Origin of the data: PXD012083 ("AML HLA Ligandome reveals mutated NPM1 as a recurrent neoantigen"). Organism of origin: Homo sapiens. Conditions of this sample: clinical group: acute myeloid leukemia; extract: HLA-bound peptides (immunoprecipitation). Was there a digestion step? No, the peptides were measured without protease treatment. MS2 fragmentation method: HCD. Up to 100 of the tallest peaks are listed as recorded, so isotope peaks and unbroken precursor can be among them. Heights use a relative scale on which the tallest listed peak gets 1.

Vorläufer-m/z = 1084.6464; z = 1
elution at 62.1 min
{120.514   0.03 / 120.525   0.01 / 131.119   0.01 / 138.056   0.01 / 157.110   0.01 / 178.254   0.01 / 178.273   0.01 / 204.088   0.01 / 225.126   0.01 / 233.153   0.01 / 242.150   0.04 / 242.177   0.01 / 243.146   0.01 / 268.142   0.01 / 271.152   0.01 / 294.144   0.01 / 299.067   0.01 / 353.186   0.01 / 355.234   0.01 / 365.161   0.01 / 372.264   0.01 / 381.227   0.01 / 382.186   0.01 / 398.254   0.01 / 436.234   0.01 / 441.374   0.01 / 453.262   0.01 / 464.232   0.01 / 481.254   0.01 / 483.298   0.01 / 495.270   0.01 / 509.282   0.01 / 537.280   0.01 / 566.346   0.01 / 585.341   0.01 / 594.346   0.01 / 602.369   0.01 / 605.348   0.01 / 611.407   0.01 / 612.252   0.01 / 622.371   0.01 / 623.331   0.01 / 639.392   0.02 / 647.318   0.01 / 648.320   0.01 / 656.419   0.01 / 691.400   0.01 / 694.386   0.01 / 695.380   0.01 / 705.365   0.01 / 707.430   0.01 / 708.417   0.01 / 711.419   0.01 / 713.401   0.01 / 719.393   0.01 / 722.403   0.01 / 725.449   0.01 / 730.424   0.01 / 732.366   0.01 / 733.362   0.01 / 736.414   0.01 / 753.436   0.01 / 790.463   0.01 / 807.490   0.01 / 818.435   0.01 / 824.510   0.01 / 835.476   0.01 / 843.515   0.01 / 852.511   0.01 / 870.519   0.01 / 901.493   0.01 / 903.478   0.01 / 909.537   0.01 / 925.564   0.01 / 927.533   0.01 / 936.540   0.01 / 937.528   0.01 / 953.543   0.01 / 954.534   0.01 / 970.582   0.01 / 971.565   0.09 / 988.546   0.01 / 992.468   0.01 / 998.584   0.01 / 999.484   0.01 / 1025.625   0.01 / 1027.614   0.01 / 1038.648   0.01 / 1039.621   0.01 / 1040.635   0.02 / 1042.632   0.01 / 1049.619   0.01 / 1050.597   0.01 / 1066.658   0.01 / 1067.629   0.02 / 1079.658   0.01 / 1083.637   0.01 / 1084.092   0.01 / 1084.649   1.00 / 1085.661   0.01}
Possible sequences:
* LQIQRNVTL | confident
Mods: none; Molecular formula: C47H85N15O14; Error: -0.8 ppm; Backbone bonds with an ion: 8 of 8; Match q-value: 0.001; Neutral mass: 1083.639 Da; Order not fixed by the main ion series: none
Assigned peaks:
  233.153 y2+
  602.369 y5+
  730.424 y6+
  843.515 y7+
  971.565 y8+
  242.150 b2+
  355.234 b3+
  483.298 b4+
  639.392 b5+
  753.436 b6+
  852.511 b7+
  953.543 b8+
  585.341 y5-NH3+
  713.401 y6-NH3+
  954.534 y8-NH3+
  622.371 b5-NH3+
  736.414 b6-NH3+
  835.476 b7-NH3+
  936.540 b8-NH3+
  725.449 a6+
  824.510 a7+
  925.564 a8+
  1066.658 precursor-H2O+
  1067.629 precursor-NH3+
  1084.649 precursor+
  271.152 internal RN
  398.254 internal IQR
  1085.661 precursor+ 13C